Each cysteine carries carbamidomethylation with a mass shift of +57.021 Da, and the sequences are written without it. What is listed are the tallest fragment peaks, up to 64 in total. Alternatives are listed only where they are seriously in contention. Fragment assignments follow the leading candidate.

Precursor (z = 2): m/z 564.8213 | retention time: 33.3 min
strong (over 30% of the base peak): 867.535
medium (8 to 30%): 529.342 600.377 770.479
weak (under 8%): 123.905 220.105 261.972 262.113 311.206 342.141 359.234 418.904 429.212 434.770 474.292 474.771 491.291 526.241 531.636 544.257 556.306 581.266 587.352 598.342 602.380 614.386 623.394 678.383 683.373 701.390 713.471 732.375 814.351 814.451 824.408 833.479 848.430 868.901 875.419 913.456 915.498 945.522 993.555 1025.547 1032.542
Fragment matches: y3 at 359.234 | y5 at 529.342 | y6 at 600.377 | y7 at 713.471 | y8 at 770.479 | y9 at 867.535 | y10++ at 491.291 | b2 at 262.113 | b3-NH3 at 342.141 | precursor-NH3++ at 556.306
Hits: {"FNPGLAGLLAR": 0.99}
Chemical formula: C52H85N15O13; Mass error: -15.1 ppm; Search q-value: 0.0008; Source protein: DUF4045 domain-containing protein (PDIGIT_LOCUS9538, A0A9W4XLJ8); Species: Periconia digitata; Order not shown by the fragments: G7-L8, L9-R11

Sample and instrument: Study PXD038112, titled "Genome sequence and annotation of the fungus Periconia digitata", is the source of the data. Sample origin: Periconia digitata. The sample: strain: Y3 (CNCM I-4278); material: mycelium. The digesting enzyme was trypsin. The instrument used was timsTOF Pro.